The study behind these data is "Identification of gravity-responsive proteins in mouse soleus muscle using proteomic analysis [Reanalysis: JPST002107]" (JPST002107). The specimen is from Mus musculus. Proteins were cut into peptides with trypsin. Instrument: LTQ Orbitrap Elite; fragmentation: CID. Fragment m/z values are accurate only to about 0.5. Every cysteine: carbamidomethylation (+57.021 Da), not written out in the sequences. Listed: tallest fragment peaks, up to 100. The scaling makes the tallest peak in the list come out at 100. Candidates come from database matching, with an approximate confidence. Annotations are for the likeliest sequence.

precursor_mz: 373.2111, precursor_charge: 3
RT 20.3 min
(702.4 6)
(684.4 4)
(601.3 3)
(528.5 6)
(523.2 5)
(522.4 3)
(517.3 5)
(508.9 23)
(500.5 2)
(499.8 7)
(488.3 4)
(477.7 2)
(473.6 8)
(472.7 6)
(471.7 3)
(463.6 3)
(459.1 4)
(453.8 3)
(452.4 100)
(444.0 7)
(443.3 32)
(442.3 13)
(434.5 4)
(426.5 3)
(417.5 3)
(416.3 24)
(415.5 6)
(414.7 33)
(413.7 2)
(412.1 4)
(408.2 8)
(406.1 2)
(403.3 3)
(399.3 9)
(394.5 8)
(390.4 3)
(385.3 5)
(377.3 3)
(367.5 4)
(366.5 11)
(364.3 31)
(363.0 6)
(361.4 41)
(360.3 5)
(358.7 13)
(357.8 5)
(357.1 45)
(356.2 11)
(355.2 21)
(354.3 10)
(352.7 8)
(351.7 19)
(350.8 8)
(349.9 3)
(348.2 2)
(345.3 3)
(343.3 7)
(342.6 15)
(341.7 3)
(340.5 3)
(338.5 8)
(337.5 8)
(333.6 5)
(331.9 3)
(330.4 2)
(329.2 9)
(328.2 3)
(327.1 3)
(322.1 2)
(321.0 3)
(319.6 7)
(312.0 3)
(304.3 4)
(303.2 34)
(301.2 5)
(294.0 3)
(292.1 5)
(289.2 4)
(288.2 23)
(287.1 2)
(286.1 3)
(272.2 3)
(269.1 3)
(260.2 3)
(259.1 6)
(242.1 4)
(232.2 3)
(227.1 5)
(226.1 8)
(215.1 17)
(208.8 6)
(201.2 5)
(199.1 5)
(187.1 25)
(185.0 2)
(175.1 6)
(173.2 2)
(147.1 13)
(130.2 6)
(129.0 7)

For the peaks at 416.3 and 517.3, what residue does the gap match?
A residue mass of 101.0, that of threonine (T), matches the observed gap of 101.0.

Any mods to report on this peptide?
Modifications to report: none.

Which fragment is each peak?
y1 175.1, y2 303.2, y3 416.3, y4 517.3, y7²⁺ 452.4, y8²⁺ 508.9, b2 215.1, b5 601.3, b6 702.4, b6²⁺ 351.7, a2 187.1, b7-H2O²⁺ or y3-NH3 399.3

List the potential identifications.
TLKEETLQR (0.99)